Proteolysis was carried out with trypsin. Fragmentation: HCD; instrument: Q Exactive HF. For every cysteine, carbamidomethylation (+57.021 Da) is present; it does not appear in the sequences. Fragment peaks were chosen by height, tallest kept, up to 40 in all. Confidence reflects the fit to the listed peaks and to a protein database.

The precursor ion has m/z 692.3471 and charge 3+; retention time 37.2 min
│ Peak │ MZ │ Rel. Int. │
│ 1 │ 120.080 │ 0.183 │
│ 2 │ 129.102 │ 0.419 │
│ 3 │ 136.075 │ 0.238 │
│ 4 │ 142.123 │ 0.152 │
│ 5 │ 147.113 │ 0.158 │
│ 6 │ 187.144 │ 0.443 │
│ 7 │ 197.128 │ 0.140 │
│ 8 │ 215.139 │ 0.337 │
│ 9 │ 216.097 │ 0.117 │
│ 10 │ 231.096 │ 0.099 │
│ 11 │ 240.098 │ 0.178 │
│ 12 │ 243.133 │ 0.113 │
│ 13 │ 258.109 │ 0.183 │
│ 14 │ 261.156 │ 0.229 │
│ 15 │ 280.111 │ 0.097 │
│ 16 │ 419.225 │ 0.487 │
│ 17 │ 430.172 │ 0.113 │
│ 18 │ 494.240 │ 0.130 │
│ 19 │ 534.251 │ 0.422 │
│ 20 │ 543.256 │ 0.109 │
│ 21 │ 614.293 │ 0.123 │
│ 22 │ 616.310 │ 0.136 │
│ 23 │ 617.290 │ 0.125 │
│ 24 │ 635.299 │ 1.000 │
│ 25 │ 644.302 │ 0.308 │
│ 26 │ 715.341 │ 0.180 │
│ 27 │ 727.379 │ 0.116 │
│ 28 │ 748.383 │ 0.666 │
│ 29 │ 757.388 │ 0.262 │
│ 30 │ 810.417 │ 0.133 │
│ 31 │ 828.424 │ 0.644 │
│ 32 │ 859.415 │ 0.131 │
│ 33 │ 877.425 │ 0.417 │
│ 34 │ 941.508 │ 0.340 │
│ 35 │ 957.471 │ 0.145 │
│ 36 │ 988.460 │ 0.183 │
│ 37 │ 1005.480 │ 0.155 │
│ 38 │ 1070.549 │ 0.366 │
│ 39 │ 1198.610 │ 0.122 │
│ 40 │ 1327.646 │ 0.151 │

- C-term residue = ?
  K = lysine.

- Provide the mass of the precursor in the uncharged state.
  The value is 2074.019 Da, the product of (m/z − 1.00728) and 3.

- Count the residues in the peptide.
  18 residues long.

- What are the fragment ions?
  {"y1-H2O": 129.10, "imm. Y": 136.08, "y1": 147.11, "a2": 187.14, "b2-H2O": 197.13, "b2": 215.14, "int(TN)": 216.10, "int(TE)": 231.10, "int(EQ-H2O)": 240.10, "int(LE)": 243.13, "int(EQ)": 258.11, "y2": 261.16, "y4": 419.23, "int(EYH)": 430.17, "y9-H2O++": 494.24, "y5": 534.25, "int(EYHL)": 543.26, "a5": 616.31, "y6-H2O": 617.29, "y6": 635.30, "b5": 644.30, "y7": 748.38, "b6": 757.39, "b7-H2O": 810.42, "b7": 828.42, "y8-H2O": 859.42, "y8": 877.43, "b8": 941.51, "y9-NH3": 988.46, "y9": 1005.48, "b9": 1070.55, "b10": 1198.61, "b11": 1327.65}

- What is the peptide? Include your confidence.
  LTEYHLALEQELTDGTNK (confident)